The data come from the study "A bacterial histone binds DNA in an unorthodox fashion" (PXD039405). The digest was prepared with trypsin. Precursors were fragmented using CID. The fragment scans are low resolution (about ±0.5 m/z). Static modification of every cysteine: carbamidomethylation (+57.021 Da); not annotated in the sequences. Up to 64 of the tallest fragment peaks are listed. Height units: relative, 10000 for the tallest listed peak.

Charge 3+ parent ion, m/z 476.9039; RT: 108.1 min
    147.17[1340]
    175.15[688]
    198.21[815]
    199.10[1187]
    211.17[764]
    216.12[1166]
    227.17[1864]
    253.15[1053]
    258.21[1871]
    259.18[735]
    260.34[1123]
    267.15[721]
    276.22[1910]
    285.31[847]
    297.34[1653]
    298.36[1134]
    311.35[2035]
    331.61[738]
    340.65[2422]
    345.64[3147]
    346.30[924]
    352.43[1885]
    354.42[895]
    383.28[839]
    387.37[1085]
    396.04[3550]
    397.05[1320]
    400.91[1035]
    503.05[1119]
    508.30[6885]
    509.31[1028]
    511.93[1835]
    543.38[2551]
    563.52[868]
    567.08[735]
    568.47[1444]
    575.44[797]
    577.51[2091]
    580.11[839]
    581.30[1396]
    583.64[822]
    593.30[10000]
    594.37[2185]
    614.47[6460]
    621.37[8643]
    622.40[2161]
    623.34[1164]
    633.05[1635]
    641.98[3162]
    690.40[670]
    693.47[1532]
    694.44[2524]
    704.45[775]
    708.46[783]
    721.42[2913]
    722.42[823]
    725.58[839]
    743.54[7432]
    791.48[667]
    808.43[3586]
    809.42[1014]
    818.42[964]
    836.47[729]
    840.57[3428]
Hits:
- DHLAALSQWMEK [firm, 99%]
Modifications: none
Chemical formula: C63H97N17O19S
Theoretical neutral mass: 1427.6867 Da
Precursor error: +2.2 ppm
Share of listed intensity explained: 50%
Residues the ladder does not order: D1-H2, L3-A5
Annotation: 147.17: y1, 276.22: y2, 593.30: y4, 297.34: y4(2+), 721.42: y5, 808.43: y6, 253.15: b2, 508.30: b5, 621.37: b6, 311.35: b6(2+), 708.46: b7, 836.47: b8, 511.93: b9(2+), 577.51: b10(2+), 641.98: b11(2+), 258.21: y2-18, 575.44: y4-18, 704.45: y5-17, 791.48: y6-17, 690.40: b7-18, 818.42: b8-18, 568.47: b10-18(2+), 509.31: b5 M+1, 594.37: y4 M+1, 622.40: b6 M+1, 722.42: y5 M+1, 809.42: y6 M+1